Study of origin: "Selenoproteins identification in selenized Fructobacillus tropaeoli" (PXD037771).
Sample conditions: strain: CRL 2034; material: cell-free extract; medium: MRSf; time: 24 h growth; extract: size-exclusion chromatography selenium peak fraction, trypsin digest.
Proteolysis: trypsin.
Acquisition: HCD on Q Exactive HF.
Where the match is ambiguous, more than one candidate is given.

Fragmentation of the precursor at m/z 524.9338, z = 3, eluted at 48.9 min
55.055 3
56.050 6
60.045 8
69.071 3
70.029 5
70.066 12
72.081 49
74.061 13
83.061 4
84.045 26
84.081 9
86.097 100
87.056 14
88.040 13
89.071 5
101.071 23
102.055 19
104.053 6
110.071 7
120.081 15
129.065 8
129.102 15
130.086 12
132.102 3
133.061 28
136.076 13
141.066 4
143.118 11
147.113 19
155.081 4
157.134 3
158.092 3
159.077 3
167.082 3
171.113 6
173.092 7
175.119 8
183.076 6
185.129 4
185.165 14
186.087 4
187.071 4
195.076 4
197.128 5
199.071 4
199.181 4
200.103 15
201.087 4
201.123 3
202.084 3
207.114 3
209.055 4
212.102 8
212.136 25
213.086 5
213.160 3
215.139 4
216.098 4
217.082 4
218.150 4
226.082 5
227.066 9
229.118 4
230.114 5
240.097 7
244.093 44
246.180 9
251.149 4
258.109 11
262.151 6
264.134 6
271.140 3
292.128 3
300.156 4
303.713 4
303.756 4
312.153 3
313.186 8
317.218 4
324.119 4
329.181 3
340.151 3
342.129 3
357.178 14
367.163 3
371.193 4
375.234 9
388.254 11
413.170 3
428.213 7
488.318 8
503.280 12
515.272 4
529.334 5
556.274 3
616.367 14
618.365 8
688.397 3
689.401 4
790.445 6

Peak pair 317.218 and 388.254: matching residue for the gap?
The peaks are 71.036 apart, matching alanine (A) with residue mass 71.037.

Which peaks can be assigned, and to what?
147.113 is y1 +K | 74.061 is y1(2+) | 246.180 is y2 +V | 317.218 is y3 +A | 388.254 is y4 +A | 503.280 is y5 +D | 616.367 is y6 +I | 244.093 is b2 +DQ | 357.178 is b3 +I | 428.213 is b4 +A | 556.274 is b5 +Q | 129.102 is y1-H2O | 130.086 is y1-NH3 | 226.082 is b2-H2O | 227.066 is b2-NH3 | 340.151 is b3-NH3 | 88.040 is a1 | 216.098 is a2 | 329.181 is a3 | 258.109 is internal-DAA | 271.140 is internal-AQA | 300.156 is internal-IDA | 313.186 is internal-QIA | 371.193 is internal-IDAA | 60.045 is immonium S | 72.081 is immonium V | 84.045 is immonium E-H2O | 84.081 is immonium K-NH3 | 86.097 is immonium L/I | 87.056 is immonium N | 101.071 is immonium Q | 102.055 is immonium E

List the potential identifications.
* DQIAQANSEIDAAVK: very strong

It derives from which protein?
Exopolysaccharide export protein/domain GumC/Wzc1 (GumC) (R53137_KAKDMLNK_00104, A0ABN9YNG7), residues 2645 to 2659.

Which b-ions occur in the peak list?
b2, b3, b4 and b5.